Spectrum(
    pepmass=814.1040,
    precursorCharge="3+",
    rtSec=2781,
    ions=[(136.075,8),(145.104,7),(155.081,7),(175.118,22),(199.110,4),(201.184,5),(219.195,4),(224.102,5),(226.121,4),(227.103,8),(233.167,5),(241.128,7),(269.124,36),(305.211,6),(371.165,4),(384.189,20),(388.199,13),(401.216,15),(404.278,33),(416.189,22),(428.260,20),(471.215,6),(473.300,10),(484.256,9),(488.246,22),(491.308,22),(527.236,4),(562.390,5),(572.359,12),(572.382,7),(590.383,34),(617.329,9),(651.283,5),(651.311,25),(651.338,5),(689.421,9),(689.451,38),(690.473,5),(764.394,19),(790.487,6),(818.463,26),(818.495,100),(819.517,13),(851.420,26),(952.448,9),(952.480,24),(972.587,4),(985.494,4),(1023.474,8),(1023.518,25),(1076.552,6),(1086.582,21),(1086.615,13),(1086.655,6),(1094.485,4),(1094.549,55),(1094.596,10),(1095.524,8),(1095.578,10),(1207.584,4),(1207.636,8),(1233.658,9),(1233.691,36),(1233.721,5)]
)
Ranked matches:
1) [iTRAQ8plex]-VSVVEPGNFIAATSLYSPER 99%
PTMs: an iTRAQ 8-plex tag on the N-terminus | Chemical formula: C103[13C]7H174N27[15N]O34 | Theoretical neutral mass: 2439.2952 Da | Precursor error: -2.1 ppm | Matched intensity: 67% | Protein: D-beta-hydroxybutyrate dehydrogenase, mitochondrial (BDH1, A0ABI7XA18) | Taxon: Felis catus | Neutral mass: 2439.290 Da | Order not fixed by the main ion series: P6-N8, P18-E19
Matched peaks: 175.118 (y1), 401.216 (y3), 488.246 (y4), 651.311 (y5), 764.394 (y6), 851.420 (y7), 952.480 (y8), 1023.518 (y9), 1094.549 (y10), 1207.636 (y11), 404.278 (b1), 491.308 (b2), 590.383 (b3), 689.451 (b4), 818.495 (b5), 1086.615 (b8), 1233.691 (b9), 384.189 (y3-NH3), 471.215 (y4-NH3), 1076.552 (y10-H2O), 473.300 (b2-H2O), 562.390 (a3), 155.081 (int PG), 199.110 (int EP-CO), 227.103 (int EP), 269.124 (int PGN), 136.075 (Y immonium), 305.211 (intact tag)

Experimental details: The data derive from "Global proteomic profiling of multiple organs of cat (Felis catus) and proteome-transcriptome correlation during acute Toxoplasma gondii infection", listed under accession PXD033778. Source organism: Felis catus. Sample details: time: 7 days post-infection. The proteins were cleaved with trypsin. Instrument of acquisition: TripleTOF 5600.